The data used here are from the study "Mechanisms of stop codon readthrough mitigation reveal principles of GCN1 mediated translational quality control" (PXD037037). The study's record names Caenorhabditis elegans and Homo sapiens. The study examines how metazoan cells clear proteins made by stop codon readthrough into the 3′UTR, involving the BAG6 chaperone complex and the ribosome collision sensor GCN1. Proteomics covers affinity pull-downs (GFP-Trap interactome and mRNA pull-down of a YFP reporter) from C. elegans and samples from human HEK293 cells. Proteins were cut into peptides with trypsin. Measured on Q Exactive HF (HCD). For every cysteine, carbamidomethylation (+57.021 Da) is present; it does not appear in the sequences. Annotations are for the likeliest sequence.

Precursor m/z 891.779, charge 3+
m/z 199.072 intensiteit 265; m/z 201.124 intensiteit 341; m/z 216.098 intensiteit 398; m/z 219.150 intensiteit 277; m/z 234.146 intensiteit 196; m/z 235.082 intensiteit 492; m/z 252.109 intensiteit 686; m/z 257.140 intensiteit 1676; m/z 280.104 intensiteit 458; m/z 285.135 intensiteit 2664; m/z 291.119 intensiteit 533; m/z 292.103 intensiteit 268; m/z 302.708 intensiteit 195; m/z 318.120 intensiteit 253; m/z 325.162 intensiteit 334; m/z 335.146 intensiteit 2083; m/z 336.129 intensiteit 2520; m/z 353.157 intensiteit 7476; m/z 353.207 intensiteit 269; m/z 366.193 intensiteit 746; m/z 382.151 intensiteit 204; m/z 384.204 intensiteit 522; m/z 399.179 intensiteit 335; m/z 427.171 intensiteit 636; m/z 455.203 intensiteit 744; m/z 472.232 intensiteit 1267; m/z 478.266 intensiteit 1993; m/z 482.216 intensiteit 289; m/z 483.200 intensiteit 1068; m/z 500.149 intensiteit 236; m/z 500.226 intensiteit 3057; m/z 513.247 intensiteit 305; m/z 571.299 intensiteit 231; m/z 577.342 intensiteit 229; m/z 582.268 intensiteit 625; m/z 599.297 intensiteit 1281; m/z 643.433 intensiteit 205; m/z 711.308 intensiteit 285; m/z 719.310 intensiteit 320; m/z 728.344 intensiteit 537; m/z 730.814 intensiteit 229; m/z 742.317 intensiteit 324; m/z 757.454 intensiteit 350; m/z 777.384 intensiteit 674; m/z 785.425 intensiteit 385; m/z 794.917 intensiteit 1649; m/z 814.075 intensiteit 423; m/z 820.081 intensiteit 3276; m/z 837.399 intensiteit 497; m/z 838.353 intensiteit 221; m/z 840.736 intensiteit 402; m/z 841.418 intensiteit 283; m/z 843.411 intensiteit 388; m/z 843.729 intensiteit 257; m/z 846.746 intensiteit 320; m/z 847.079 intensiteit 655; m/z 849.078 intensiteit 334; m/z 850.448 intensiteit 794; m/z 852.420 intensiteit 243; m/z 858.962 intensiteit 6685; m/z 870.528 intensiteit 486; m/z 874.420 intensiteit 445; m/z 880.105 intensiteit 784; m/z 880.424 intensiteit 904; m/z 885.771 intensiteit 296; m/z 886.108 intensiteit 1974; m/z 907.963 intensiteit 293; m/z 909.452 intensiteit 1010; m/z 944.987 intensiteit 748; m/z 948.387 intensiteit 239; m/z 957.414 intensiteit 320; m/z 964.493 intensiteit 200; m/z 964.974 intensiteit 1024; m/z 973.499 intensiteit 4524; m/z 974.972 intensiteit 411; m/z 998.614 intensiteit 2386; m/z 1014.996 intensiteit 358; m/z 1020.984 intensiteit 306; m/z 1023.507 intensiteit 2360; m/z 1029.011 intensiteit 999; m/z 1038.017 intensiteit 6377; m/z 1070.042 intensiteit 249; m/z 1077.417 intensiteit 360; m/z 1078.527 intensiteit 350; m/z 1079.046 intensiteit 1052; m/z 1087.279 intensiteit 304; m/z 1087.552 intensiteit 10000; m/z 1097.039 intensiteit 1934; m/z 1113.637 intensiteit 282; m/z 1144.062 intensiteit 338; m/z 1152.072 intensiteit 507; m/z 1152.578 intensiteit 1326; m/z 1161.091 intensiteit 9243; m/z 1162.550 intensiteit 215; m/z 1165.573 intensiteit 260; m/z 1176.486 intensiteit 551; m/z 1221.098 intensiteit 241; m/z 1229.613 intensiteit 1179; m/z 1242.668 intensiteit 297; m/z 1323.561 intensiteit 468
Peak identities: 643.433 [y5], 998.614 [y8], 1113.637 [y9], 1242.668 [y10], 785.425 [y13++], 858.962 [y14++], 944.987 [y16++], 973.499 [y17++], 1038.017 [y18++], 1087.552 [y19++], 1161.091 [y20++], 1229.613 [y21++], 820.081 [y21+++], 216.098 [b2], 353.157 [b3], 500.226 [b4], 599.297 [b5], 728.344 [b6], 957.414 [b9], 838.353 [b15++], 850.448 [y14-NH3++], 907.963 [y15-NH3++], 964.493 [y17-H2O++], 964.974 [y17-NH3++], 1029.011 [y18-H2O++], 1079.046 [y19-NH3++], 1152.072 [y20-H2O++], 1152.578 [y20-NH3++], 1221.098 [y21-NH3++], 199.072 [b2-NH3], 335.146 [b3-H2O], 336.129 [b3-NH3], 482.216 [b4-H2O], 483.200 [b4-NH3], 582.268 [b5-NH3], 711.308 [b6-NH3], 325.162 [a3], 472.232 [a4], 571.299 [a5], 885.771 [parent-H2O+++], 886.108 [parent-NH3+++], 252.109 [internal NH], 257.140 [internal HF-CO], 285.135 [internal HF], 384.204 [internal HFV], 399.179 [internal NHF], 513.247 [internal HFVE]
Sequence: TNHFVEGGDFGNREDQINNLLRK (secure, 98%)
Share of listed intensity explained: 75%
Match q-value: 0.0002
Organism: Caenorhabditis elegans